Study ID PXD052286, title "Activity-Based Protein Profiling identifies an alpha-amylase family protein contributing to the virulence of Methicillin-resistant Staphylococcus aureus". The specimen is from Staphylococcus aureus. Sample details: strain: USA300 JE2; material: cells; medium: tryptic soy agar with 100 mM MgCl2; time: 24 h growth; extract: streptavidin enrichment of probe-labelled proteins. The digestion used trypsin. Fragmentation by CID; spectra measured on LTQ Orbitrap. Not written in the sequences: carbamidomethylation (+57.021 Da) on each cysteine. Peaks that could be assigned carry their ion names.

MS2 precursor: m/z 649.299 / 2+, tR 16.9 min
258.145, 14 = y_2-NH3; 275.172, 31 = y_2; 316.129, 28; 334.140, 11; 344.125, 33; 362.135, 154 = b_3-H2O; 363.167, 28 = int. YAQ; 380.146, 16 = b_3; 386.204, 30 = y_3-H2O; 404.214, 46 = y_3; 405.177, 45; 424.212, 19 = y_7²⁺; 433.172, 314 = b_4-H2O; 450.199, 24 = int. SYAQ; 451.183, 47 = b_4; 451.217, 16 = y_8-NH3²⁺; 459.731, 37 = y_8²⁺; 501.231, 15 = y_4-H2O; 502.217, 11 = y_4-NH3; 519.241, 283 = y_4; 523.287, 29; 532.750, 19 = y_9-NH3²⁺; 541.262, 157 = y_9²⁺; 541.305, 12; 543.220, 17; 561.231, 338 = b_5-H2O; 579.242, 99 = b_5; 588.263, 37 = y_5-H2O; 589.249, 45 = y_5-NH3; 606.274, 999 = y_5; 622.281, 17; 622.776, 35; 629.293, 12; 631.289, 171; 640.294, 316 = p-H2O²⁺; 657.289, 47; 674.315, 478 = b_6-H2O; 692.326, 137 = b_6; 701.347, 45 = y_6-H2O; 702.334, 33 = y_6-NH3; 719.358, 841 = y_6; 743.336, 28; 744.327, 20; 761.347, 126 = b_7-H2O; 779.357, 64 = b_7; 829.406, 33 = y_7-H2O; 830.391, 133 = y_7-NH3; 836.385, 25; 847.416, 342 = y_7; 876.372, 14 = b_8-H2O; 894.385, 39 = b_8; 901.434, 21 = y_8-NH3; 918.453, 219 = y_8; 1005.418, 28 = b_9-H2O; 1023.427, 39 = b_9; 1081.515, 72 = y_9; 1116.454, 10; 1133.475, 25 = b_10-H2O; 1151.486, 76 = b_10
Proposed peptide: ESYAQLSDEQK (near certain)
Molecular formula: C54H84N14O23
Intensity explained: 92%
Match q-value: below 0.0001
Measured neutral mass: 1296.583 Da
Residues the ladder does not order: E1-S2